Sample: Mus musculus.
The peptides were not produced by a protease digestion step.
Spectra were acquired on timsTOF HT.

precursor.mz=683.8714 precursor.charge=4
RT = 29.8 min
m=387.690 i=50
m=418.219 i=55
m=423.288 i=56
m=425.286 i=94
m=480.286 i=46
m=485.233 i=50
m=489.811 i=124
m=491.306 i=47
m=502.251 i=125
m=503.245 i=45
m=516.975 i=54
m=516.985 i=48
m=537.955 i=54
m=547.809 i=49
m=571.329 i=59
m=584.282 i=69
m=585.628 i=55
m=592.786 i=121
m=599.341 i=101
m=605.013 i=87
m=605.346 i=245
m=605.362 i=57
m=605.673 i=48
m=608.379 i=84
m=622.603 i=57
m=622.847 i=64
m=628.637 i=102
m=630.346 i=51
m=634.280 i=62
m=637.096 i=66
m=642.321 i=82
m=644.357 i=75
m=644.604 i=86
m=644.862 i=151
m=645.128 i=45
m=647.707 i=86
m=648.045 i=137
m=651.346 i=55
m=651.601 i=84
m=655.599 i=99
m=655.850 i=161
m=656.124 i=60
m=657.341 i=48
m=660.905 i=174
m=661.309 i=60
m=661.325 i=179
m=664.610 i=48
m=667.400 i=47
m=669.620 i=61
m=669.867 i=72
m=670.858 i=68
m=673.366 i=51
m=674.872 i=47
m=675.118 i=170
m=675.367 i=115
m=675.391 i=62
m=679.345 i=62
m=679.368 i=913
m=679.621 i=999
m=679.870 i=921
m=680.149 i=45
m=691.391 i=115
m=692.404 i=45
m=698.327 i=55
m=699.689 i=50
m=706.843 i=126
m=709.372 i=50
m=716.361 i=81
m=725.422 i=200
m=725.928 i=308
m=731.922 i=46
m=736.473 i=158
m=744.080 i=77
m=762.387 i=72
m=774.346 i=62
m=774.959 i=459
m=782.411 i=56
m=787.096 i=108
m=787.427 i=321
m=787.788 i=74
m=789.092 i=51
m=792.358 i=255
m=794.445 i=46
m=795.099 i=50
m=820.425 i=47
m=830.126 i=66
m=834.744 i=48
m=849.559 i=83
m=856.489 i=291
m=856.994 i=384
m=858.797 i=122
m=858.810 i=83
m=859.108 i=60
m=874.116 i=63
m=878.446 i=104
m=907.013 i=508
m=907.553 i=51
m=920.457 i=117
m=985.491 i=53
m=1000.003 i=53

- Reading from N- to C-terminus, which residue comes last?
  Leucine or isoleucine, i.e. L/I.

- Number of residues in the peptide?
  Peptide length = 24 residues.

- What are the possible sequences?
  1. GTSKESAMKTYVEKVDELKKKYGI (prob. 99%)

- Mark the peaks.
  [(679.621, "p-NH3++++"), (679.870, "p-NH3++++ 13C"), (679.368, "p-H2O++++"), (907.013, "y15++"), (774.959, "y13++"), (856.994, "y14++ 13C"), (725.928, "y12++ 13C"), (856.489, "y14++"), (792.358, "b8"), (725.422, "y12++"), (660.905, "y11++"), (736.473, "y6"), (648.045, "y16+++ 13C"), (706.843, "b13++"), (502.251, "b10-H2O++"), (489.811, "y8++"), (858.797, "y22+++"), (592.786, "b11++"), (920.457, "b9"), (691.391, "y17+++"), (787.096, "y20+++"), (628.637, "b17+++"), (425.286, "y7++"), (605.013, "y15+++"), (644.604, "y22++++ 13C"), (647.707, "y16+++"), (608.379, "y5"), (849.559, "y7"), (642.321, "b12++"), (744.080, "y19+++"), (644.357, "y22++++"), (762.387, "b14-NH3++"), (669.867, "y23++++ 13C"), (584.282, "b11-NH3++"), (774.346, "b8-H2O"), (669.620, "y23++++"), (661.309, "b7"), (571.329, "y14+++"), (585.628, "b16+++"), (698.327, "b13-NH3++"), (516.975, "y13+++"), (485.233, "b5-H2O"), (820.425, "b15++"), (794.445, "b21+++"), (480.286, "y4"), (503.245, "b5")]